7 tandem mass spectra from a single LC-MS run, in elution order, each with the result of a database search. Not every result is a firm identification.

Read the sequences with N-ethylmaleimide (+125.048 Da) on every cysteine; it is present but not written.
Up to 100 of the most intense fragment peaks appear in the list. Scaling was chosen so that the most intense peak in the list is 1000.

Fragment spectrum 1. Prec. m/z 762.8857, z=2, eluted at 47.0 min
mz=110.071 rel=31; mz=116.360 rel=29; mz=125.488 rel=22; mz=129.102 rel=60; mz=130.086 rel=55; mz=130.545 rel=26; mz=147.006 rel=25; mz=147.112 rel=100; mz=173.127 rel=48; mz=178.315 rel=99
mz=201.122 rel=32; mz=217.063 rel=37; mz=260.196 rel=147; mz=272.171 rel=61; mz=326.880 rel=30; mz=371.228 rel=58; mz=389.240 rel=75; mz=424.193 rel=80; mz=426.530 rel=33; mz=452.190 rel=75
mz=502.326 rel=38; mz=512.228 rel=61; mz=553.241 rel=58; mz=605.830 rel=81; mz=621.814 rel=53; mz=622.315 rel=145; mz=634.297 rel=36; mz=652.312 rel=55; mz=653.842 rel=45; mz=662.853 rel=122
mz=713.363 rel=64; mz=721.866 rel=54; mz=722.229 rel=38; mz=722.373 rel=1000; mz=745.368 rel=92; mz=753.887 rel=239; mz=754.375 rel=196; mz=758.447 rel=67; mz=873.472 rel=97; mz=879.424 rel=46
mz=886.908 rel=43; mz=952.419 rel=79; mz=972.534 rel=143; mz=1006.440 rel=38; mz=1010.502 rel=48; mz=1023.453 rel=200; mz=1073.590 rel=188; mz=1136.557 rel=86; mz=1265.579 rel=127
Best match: AENHTVDNAAIELK (very high)
Calculated mass: 1523.7580 Da
Explained peaks:
110.071 → immonium H
129.102 → y1-H2O
130.086 → y1-NH3
147.112 → y1
260.196 → y2
371.228 → y3-H2O
389.240 → y3
424.193 → a4
452.190 → b4
502.326 → y4
512.228 → b10++
553.241 → b5
605.830 → y11++
634.297 → b6-H2O
652.312 → b6
653.842 → y12-H2O++
662.853 → y12++
753.887 → parent-H2O++
754.375 → parent-NH3++
758.447 → y7
873.472 → y8
952.419 → b9
972.534 → y9
1006.440 → b10-NH3
1023.453 → b10
1073.590 → y10
1265.579 → b12

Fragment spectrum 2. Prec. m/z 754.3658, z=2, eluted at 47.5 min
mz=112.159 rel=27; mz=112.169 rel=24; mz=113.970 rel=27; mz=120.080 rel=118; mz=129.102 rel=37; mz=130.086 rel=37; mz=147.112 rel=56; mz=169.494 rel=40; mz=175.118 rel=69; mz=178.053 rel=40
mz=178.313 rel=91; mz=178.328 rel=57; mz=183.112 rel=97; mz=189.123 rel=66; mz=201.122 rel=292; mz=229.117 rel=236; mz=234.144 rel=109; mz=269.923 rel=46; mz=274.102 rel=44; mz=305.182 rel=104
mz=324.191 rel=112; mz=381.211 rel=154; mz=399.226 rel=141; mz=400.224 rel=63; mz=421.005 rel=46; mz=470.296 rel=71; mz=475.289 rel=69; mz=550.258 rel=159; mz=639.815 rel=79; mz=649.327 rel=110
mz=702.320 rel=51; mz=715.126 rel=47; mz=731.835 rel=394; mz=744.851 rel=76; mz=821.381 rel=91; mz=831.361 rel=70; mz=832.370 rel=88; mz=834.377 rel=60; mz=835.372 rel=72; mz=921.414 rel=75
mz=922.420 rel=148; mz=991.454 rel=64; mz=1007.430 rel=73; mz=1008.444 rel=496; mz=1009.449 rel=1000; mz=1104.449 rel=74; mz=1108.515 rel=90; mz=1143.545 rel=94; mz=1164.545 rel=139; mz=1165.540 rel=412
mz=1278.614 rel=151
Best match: EVLGVSSDEDGLASK as its M+2 isotope (high)
Calculated mass: 1504.7257 Da
Explained peaks:
129.102 → y1-H2O
130.086 → y1-NH3
147.112 → y1
201.122 → a2
229.117 → b2
234.144 → y2
305.182 → y3
324.191 → b3-H2O
381.211 → b4-H2O
399.226 → b4
475.289 → y5
702.320 → y7-NH3
744.851 → parent-NH3++
834.377 → y8
921.414 → y9
922.420 → y9 isotope
1008.444 → y10
1009.449 → y10 isotope
1164.545 → y12
1165.540 → y12 isotope

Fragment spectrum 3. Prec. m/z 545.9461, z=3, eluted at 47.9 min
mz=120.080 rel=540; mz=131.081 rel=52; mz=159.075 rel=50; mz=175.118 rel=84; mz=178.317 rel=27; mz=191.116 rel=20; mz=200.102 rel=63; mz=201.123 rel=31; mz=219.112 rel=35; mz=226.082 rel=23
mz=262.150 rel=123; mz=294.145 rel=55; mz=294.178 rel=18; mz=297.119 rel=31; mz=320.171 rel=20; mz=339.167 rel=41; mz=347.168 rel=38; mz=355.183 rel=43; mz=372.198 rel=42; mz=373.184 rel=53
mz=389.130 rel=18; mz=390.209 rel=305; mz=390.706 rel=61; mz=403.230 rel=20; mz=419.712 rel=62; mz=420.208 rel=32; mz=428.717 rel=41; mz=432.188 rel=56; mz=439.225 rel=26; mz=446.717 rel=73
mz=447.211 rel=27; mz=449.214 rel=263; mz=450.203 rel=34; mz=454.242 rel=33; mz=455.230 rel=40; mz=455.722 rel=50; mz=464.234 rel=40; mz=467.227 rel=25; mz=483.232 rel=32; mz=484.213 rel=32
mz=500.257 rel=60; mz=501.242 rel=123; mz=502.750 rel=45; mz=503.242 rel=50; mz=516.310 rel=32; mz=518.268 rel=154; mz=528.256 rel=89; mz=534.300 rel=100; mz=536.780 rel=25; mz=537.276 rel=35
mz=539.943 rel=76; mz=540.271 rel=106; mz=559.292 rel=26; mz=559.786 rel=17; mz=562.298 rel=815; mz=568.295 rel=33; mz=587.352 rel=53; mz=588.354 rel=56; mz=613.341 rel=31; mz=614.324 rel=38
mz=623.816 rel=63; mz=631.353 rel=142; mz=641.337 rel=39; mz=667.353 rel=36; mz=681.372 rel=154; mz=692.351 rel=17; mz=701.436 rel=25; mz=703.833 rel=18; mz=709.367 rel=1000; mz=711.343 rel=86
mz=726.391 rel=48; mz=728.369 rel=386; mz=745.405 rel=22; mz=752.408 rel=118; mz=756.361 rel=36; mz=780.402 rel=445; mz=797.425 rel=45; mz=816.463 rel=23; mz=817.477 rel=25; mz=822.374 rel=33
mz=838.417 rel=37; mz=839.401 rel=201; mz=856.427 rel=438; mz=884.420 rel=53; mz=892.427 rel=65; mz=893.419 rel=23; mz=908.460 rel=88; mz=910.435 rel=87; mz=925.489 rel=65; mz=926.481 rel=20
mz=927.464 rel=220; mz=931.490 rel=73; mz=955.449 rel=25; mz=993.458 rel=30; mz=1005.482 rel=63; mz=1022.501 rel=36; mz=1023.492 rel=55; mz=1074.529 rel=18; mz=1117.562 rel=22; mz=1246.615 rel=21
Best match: RYELFAQN[Ammonia-loss]LQQSR (moderate)
Explained peaks:
120.080 → immonium F
175.118 → y1
191.116 → internal FA-CO
200.102 → internal AQ
219.112 → internal FA
226.082 → internal QN[Ammonia-loss]
262.150 → y2
297.119 → internal AQN[Ammonia-loss]
320.171 → b2
339.167 → internal QN[Ammonia-loss]L
355.183 → b5++
372.198 → y3-H2O
373.184 → y3-NH3
390.209 → y3
390.706 → b6++
419.712 → y7-H2O++
420.208 → y7-NH3++
428.717 → y7++
432.188 → b3-NH3
449.214 → b3
455.230 → y8-H2O++
455.722 → y8-NH3++
464.234 → y8++
467.227 → internal QN[Ammonia-loss]LQ
500.257 → y4-H2O
501.242 → y4-NH3
503.242 → b8++
518.268 → y4
534.300 → a4
539.943 → parent-H2O+++
540.271 → parent-NH3+++
559.786 → b9++
562.298 → b4
613.341 → y5-H2O
614.324 → y5-NH3
623.816 → b10++
631.353 → y5
681.372 → a5
709.367 → b5
711.343 → y6-NH3
728.369 → y6
752.408 → a6
780.402 → b6
838.417 → y7-H2O
839.401 → y7-NH3
856.427 → y7
908.460 → b7
910.435 → y8-NH3
927.464 → y8
1005.482 → b8
1074.529 → y9
1246.615 → b10

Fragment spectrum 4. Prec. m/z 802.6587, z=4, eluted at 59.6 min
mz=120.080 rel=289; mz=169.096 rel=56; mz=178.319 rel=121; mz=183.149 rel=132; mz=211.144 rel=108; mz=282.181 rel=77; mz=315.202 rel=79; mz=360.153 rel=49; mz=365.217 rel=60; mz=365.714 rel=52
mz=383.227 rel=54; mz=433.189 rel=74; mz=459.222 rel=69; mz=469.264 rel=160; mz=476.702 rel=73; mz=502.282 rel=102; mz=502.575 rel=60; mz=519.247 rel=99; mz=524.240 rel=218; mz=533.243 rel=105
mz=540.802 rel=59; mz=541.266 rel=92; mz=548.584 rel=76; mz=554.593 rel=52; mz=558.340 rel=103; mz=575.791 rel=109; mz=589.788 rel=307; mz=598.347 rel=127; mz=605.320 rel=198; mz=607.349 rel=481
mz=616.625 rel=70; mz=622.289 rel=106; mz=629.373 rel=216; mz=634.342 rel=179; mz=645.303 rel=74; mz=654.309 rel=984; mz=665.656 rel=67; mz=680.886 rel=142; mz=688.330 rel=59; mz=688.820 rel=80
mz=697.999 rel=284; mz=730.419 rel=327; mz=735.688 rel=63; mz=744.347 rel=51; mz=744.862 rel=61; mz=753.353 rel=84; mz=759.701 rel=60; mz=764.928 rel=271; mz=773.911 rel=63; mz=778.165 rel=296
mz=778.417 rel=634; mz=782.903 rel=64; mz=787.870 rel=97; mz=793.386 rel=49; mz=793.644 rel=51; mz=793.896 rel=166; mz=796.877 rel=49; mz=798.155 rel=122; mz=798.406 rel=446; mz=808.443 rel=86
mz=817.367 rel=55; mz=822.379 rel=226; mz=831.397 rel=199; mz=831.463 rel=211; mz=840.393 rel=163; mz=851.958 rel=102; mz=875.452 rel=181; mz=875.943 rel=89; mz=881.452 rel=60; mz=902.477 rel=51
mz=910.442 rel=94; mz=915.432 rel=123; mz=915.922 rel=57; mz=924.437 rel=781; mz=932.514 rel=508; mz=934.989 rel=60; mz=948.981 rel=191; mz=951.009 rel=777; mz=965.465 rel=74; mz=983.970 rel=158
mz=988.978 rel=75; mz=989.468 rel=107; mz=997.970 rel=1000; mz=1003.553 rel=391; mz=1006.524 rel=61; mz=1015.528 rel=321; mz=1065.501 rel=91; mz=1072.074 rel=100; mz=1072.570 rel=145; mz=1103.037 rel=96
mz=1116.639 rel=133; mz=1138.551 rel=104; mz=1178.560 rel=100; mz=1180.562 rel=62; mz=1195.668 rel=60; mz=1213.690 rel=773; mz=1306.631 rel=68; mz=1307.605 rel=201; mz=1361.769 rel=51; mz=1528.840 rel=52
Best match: RSRS[Phospho]PSNSLIEPTSSPAFPLATTTASRPAK (moderate); else RS[Phospho]RSPSNSLIEPTSSPAFPLATTTASRPAK (very low)
Explained peaks (best match):
120.080 → immonium F
169.096 → internal PA
183.149 → internal PL-CO
211.144 → internal PL
282.181 → internal PLA
315.202 → y3
365.714 → y7++
383.227 → internal PLAT
433.189 → b7++
469.264 → b4-H3PO4
476.702 → b8++
502.282 → y10++
502.575 → b13+++
524.240 → b9-H2O++
533.243 → b9++
540.802 → b10-H3PO4++
558.340 → y5
589.788 → b10++
598.347 → y12-H2O++
605.320 → b11-H3PO4++
607.349 → y12++
616.625 → b17+++
629.373 → y6
634.342 → y19+++
645.303 → b11-H2O++
654.309 → b11++
665.656 → b18+++
680.886 → y13++
697.999 → b19+++
730.419 → y7
735.688 → b20+++
744.347 → b13-H2O++
753.353 → b13++
764.928 → y15++
778.165 → parent-H3PO4++++
778.417 → parent-H3PO4++++ isotope
787.870 → b14-H2O++
796.877 → b14++
798.155 → parent-H2O++++
798.406 → parent-NH3++++
808.443 → y16++
831.463 → y8
840.393 → b15++
851.958 → y17++
875.452 → b17-H3PO4++
902.477 → y18++
915.432 → b17-H2O++
915.922 → b17-NH3++
924.437 → b17++
932.514 → y9
948.981 → b18-H3PO4++
951.009 → y19++
989.468 → b18-NH3++
997.970 → b18++
1003.553 → y10
1006.524 → y20-H2O++
1015.528 → y20++
1072.074 → y21++
1072.570 → y21++ isotope
1103.037 → b20++
1116.639 → y11
1138.551 → b21++
1178.560 → b10
1180.562 → b22-NH3++
1195.668 → y12-H2O
1213.690 → y12
1307.605 → b11
1528.840 → y15

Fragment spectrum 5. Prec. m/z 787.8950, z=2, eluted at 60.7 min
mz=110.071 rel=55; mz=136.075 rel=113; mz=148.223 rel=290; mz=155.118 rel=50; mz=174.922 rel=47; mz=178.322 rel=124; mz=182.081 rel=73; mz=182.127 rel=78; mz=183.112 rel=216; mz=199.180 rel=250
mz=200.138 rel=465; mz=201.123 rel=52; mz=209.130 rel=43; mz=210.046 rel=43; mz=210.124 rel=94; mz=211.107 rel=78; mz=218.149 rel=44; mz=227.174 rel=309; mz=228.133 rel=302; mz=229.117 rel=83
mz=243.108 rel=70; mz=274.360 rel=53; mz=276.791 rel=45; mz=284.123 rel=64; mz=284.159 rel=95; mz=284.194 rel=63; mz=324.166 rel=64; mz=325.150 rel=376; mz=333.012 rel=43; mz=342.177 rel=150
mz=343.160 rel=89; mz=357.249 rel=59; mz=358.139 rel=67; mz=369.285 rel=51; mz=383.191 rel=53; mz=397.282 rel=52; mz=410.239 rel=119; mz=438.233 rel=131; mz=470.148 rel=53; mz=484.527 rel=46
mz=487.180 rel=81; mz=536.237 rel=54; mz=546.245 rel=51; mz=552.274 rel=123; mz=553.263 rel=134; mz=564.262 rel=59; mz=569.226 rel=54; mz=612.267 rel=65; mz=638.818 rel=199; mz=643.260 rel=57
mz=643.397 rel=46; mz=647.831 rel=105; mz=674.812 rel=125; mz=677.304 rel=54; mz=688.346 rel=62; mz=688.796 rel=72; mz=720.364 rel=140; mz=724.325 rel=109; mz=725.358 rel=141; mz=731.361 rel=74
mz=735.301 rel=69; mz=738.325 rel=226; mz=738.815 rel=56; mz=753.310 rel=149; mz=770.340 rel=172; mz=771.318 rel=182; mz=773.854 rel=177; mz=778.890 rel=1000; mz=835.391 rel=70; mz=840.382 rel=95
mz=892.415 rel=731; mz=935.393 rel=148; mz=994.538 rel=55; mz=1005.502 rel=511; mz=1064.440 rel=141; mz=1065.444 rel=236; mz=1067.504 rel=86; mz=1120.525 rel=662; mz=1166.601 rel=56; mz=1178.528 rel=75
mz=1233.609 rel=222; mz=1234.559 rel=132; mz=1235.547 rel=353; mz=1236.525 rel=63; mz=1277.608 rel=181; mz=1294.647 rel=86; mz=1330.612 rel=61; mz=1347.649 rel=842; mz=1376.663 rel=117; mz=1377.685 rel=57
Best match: QVNLDIGDRPADVY (very high)
Calculated mass: 1573.7736 Da
Explained peaks:
136.075 → immonium Y
182.081 → y1
200.138 → a2
201.123 → internal LD-CO
210.124 → b2-H2O
211.107 → b2-NH3
228.133 → b2
229.117 → internal LD
284.123 → internal PAD
324.166 → b3-H2O
325.150 → b3-NH3
342.177 → b3
343.160 → internal NLD
383.191 → internal PADV
438.233 → b4-NH3
552.274 → b5-H2O
553.263 → b5-NH3
564.262 → y5
638.818 → b12-H2O++
647.831 → b12++
688.346 → b13-H2O++
720.364 → y6
778.890 → parent-H2O++
835.391 → y7
892.415 → y8
1005.502 → y9
1120.525 → y10
1233.609 → y11
1277.608 → b12-NH3
1294.647 → b12
1330.612 → y12-NH3
1347.649 → y12
1376.663 → b13-NH3

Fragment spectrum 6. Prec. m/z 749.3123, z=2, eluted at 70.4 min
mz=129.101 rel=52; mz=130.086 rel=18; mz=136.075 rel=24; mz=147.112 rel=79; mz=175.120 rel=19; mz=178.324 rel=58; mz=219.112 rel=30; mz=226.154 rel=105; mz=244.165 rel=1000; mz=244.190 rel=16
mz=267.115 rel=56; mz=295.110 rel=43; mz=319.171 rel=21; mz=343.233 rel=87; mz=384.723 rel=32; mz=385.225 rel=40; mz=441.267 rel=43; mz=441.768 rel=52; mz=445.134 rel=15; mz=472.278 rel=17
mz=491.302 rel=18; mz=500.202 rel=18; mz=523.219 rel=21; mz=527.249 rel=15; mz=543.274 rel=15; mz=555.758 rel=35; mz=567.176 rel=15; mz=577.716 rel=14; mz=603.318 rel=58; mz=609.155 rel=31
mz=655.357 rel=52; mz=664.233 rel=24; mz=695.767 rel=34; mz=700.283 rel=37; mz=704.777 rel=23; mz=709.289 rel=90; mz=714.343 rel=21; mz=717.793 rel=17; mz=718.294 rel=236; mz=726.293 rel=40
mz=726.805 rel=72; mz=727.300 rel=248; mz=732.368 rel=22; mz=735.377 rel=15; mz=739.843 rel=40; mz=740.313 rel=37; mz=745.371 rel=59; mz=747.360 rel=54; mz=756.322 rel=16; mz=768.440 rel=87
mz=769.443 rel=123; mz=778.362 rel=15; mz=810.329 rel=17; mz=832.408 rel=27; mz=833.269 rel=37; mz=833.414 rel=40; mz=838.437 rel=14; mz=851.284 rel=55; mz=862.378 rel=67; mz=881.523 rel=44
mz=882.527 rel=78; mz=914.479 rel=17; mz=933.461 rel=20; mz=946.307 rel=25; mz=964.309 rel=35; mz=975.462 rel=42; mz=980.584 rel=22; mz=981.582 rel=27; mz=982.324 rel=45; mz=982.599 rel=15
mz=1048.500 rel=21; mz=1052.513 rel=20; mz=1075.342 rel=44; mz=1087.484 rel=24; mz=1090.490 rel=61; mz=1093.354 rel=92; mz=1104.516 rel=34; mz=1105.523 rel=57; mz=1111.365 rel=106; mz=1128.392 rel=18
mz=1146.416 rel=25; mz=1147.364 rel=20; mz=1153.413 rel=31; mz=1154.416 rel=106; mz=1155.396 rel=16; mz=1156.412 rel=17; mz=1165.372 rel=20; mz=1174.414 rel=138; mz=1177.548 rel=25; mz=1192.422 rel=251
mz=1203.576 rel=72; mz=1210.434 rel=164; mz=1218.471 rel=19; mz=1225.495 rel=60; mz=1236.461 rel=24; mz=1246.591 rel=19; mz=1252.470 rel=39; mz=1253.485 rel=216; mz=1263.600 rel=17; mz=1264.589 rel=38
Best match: CDTPSLEMEVPK + an aluminium ion in place of three protons (+23.958 Da) (site open) (high)
Explained peaks:
129.101 → y1-H2O
130.086 → y1-NH3
147.112 → y1
226.154 → y2-H2O
244.165 → y2
343.233 → y3
445.134 → b3
472.278 → y4
527.249 → y9++
603.318 → y5
740.313 → parent-H2O++
756.322 → y6
1155.396 → b9
1236.461 → b10-H2O

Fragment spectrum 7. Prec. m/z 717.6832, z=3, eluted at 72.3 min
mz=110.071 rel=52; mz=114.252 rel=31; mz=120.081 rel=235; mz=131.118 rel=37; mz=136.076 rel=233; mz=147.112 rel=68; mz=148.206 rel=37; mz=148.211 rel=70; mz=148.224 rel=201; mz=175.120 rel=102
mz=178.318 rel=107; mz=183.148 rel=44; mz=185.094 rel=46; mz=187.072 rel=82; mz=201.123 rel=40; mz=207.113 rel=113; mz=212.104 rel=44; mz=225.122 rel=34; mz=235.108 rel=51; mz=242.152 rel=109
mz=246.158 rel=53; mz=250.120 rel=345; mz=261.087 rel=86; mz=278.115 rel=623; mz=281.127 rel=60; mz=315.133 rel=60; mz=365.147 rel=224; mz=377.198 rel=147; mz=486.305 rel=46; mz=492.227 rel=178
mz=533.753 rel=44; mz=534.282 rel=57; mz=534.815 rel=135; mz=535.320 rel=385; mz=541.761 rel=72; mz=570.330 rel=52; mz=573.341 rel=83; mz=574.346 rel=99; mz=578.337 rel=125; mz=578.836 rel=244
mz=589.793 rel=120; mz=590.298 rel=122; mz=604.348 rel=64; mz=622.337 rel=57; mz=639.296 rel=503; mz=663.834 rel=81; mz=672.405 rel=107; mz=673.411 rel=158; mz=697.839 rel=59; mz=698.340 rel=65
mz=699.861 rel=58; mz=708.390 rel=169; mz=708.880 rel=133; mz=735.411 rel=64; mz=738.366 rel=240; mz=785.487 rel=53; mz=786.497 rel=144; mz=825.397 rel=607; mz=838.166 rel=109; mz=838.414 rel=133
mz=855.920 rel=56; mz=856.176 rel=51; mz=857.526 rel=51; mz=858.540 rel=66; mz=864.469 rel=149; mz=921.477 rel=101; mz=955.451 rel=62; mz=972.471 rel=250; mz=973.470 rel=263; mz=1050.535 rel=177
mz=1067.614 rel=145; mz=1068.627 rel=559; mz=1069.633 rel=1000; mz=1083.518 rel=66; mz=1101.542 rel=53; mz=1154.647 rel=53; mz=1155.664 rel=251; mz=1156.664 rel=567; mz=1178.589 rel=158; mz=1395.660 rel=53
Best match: LQATHALEGEQFSVFDAMR as its M+1 isotope (very high)
Calculated mass: 2149.0262 Da
Explained peaks:
110.071 → immonium H
120.081 → immonium F
175.120 → y1
225.122 → b2-NH3
242.152 → b2
315.133 → internal GEQ
377.198 → y3
492.227 → y4
541.761 → y9-H2O++
589.793 → b11++
590.298 → b11++ isotope
622.337 → b6
639.296 → y5
697.839 → b13-H2O++
698.340 → b13-NH3++
735.411 → b7
738.366 → y6
825.397 → y7
864.469 → b8
921.477 → b9
955.451 → y8-NH3
972.471 → y8
973.470 → y8 isotope
1050.535 → b10
1083.518 → y9-NH3
1178.589 → b11
1395.660 → b13-NH3

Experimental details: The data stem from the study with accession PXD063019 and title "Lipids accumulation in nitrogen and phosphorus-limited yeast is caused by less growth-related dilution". The study's record names Yarrowia lipolytica and Rhodotorula toruloides. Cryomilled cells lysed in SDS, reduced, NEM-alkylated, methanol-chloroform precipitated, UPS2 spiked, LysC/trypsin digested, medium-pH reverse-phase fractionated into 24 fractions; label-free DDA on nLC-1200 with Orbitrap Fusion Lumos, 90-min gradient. Sample conditions: strain: IFO0880; material: cells; method: label-free data-dependent acquisition, Orbitrap Fusion Lumos. The protease here was trypsin. Fragmentation: HCD.